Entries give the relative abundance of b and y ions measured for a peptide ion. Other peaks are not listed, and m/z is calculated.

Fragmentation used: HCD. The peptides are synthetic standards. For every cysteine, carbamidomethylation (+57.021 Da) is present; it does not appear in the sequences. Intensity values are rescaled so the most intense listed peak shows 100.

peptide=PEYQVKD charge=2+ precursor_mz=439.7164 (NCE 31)
134.045 8 y1
227.103 100 b2
262.140 77 y2
361.208 37 y3
390.166 50 b3
489.267 7 y4
518.225 92 b4
617.293 23 b5
652.330 55 y5
781.373 44 y6

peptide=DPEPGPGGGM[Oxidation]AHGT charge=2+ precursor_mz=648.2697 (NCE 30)
213.087 29 b2
342.130 47 b3
400.671 20 y9^2+
429.182 17 y10^2+
477.709 100 y11^2+
496.204 3 b5
542.230 5 y12^2+
560.230 2 b12^2+
589.240 3 y6
590.756 3 y13^2+
646.261 6 y7
703.283 7 y8
800.336 17 y9
857.357 14 y10
954.410 73 y11
1083.452 3 y12

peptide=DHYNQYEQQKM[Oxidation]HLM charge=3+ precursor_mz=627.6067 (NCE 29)
150.058 29 y1
253.093 100 b2
263.142 24 y2
329.633 4 b5^2+
400.201 6 y3
411.164 2 b6^2+
416.156 23 b3
466.228 5 y7^2+
475.686 4 b7^2+
530.199 9 b4
530.749 5 y8^2+
539.715 3 b8^2+
547.237 16 y4
658.258 32 b5
667.792 3 b10^2+
675.332 11 y5
676.310 9 y10^2+
733.332 23 y11^2+
741.309 7 b11^2+
803.390 8 y6
809.839 58 b12^2+
814.863 56 y12^2+
821.321 11 b6
866.381 11 b13^2+
931.449 7 y7
950.364 11 b7
1060.491 3 y8
1078.422 4 b8
1206.481 3 b9

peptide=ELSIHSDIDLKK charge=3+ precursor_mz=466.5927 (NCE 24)
147.113 7 y1
194.650 13 y3^2+
243.134 14 b2
252.163 3 y4^2+
275.208 4 y2
308.705 22 y5^2+
330.166 19 b3
366.219 2 y6^2+
388.292 12 y3
409.735 7 y7^2+
443.250 5 b4
448.230 4 b8^2+
478.264 100 y8^2+
503.319 25 y4
534.806 28 y9^2+
578.322 91 y10^2+
616.403 4 y5
626.333 4 b11^2+
634.864 16 y11^2+
731.430 3 y6
782.368 1 b7
818.462 9 y7
895.452 7 b8
955.521 17 y8

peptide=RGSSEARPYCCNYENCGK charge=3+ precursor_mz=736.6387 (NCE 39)
147.113 33 y1
204.134 64 y2
364.165 58 y3
372.691 15 b7^2+
421.217 5 b8^2+
478.208 21 y4
502.749 23 b9^2+
517.237 44 b5
582.764 34 b10^2+
588.274 12 b6
662.780 26 b11^2+
719.801 100 b12^2+
770.314 8 y6
801.333 35 b13^2+
865.854 73 b14^2+
922.876 34 b15^2+
1002.891 7 b16^2+
1044.387 6 y8

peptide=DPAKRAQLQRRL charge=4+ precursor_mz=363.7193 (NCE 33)
213.087 1 b2
347.553 3 y8^3+
390.251 19 y9^3+
413.930 100 y10^3+
442.775 4 y7^2+
446.281 39 y11^3+